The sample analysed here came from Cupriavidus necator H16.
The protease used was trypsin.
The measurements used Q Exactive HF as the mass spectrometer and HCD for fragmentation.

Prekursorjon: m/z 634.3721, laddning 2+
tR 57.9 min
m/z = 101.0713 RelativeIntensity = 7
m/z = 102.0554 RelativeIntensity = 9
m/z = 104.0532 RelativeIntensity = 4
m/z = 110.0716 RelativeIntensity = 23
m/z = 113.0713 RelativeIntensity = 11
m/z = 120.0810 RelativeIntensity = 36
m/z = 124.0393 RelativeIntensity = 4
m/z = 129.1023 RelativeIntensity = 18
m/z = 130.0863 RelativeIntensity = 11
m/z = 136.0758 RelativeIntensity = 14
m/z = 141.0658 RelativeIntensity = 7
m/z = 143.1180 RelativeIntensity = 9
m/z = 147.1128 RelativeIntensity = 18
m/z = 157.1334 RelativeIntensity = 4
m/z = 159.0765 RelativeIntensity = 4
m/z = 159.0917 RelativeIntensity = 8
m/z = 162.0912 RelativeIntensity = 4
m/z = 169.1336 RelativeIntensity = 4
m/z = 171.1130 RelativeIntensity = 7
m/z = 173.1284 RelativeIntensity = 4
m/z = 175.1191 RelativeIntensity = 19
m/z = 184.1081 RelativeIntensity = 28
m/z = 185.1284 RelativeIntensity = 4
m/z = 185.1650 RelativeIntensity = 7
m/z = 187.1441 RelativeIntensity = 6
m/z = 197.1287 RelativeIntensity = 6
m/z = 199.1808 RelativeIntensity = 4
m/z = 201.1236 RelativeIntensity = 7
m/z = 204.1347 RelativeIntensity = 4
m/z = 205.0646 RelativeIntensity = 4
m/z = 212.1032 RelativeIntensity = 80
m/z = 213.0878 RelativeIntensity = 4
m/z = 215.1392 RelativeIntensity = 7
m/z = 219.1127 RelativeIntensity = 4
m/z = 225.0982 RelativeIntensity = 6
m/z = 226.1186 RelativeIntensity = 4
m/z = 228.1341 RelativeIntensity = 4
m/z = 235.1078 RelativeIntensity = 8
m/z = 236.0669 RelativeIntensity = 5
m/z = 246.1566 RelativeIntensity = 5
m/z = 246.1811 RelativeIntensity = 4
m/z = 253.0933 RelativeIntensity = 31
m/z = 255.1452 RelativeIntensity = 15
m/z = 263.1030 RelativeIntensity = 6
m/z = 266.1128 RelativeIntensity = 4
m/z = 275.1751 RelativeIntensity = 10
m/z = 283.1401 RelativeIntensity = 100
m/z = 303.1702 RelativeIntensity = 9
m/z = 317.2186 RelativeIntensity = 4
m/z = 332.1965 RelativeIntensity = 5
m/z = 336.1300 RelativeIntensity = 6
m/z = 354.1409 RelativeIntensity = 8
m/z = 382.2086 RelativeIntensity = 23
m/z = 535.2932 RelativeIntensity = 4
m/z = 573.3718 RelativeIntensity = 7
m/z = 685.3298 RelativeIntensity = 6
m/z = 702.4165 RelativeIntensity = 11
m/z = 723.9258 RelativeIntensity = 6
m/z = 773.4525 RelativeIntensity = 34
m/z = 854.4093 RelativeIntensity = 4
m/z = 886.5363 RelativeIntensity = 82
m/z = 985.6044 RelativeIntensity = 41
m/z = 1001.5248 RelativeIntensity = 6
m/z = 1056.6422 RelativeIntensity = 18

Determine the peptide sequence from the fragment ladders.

The precursor appears at m/z 634.3721 with charge 2+; its neutral mass is 1266.730 Da.

Starting from water plus a proton (19.018), the y series reads from the C-terminus:
y1 175.1191: +156.1013 = R
y2 246.1566: +71.0375 = A
y? 573.3718: +327.2152 = a gap, not read here
y? 702.4165: +129.0447 = E
y? 773.4525: +71.0360 = A
y? 886.5363: +113.0838 = L/I
y? 985.6044: +99.0681 = V
y? 1056.6422: +71.0378 = A
The last y ion falls 211.09 short of MH+, which corresponds to possibly N + P (order not shown)

b series read N-terminus first; origin at a proton (1.007):
b1 141.0658: +140.0585 = N with the terminal +26.02
b2 212.1032: +71.0374 = A
b3 283.1401: +71.0369 = A
b4 382.2086: +99.0685 = V

What the steps support is (+26)-NAAVLAE[327.2152]AR; they leave the rest open. I and L are not distinguished.

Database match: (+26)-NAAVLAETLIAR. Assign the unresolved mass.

TLI accounts for the 327.2152 gap (calc. 327.216).
Whole peptide: calculated 1266.730 Da, measured 1266.730.

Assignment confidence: very likely, 85%
Ions assigned: immonium E 102.0554, a1 113.0713, b1 141.0658, int AV-CO 143.1180, int LA-CO 157.1334, int AV 171.1130, y1 175.1191, a2 184.1081, int LA 185.1284, int TL-CO 187.1441, int TL-H2O 197.1287, b2 212.1032, int TL 215.1392, y2 246.1566, a3 255.1452, b3-NH3 266.1128, b3 283.1401, b4 382.2086, y5 573.3718, y6 702.4165, y7 773.4525, y8 886.5363, y9 985.6044, y10 1056.6422